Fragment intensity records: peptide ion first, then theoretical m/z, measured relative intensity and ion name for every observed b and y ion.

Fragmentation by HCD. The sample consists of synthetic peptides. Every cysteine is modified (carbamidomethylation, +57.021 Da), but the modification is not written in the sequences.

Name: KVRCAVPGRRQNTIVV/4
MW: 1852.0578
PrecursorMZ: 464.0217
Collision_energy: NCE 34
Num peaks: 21
118.086 29 y1
217.155 9 y2
308.173 3 b5 2+
357.708 7 b6 2+
394.233 1 b10 3+
406.234 3 b7 2+
434.745 2 b8 2+
474.933 3 b12 3+
508.616 44 b13 3+
521.809 1 y9 2+
542.639 18 y14 3+
546.311 61 b14 3+
570.336 100 y10 2+
575.662 55 y15 3+
579.334 38 b15 3+
615.340 2 b5
619.870 2 y11 2+
655.389 2 y12 2+
735.404 1 y13 2+
811.461 1 b7
818.962 2 b14 2+

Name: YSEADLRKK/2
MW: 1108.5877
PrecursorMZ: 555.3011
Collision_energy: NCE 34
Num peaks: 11
147.113 33 y1
251.103 56 b2
365.732 13 y6 2+
430.253 33 y7 2+
451.182 12 b4
473.769 94 y8 2+
544.393 96 y4
659.420 58 y5
730.457 83 y6
859.500 100 y7
946.532 92 y8

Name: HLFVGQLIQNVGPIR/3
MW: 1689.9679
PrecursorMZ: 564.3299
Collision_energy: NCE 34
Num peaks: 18
175.119 29 y1
251.150 24 b2
277.658 4 b5 2+
341.687 5 b6 2+
385.256 17 y3
398.219 19 b3
442.277 85 y4
497.287 17 b4
541.346 23 y5
554.309 21 b5
655.389 58 y6
682.367 96 b6
783.447 100 y7
795.451 76 b7
896.531 15 y8
908.535 18 b8
1036.594 4 b9
1150.637 4 b10

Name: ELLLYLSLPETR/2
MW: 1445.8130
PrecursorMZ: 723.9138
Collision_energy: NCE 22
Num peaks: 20
175.119 2 y1
243.134 25 b2
276.167 4 y2
356.218 50 b3
405.209 2 y3
469.302 32 b4
489.766 2 y8 2+
502.262 100 y4
546.308 4 y9 2+
602.850 10 y10 2+
615.346 38 y5
632.365 36 b5
702.378 87 y6
745.449 27 b6
815.462 81 y7
832.482 15 b7
945.566 11 b8
978.525 81 y8
1091.609 28 y9
1204.694 7 y10

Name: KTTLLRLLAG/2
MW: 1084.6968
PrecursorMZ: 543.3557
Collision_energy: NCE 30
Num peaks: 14
147.076 39 y2
230.150 11 b2
260.160 7 y3
331.198 4 b3
413.779 5 b7 2+
444.282 3 b4
470.321 32 b8 2+
505.840 26 b9 2+
529.346 14 y5
642.430 22 y6
755.514 21 y7
826.551 4 b7
856.561 88 y8
957.609 100 y9

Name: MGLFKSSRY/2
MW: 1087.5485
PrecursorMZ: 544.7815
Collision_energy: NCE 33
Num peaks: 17
182.081 17 y1
189.069 50 b2
302.153 51 b3
320.674 10 y5 2+
338.182 3 y2
394.208 34 y6 2+
425.214 11 y3
449.222 4 b4
450.751 18 y7 2+
454.245 7 b8 2+
479.261 59 y8 2+
512.246 100 y4
640.341 95 y5
664.349 1 b6
787.410 96 y6
900.494 11 y7
957.515 30 y8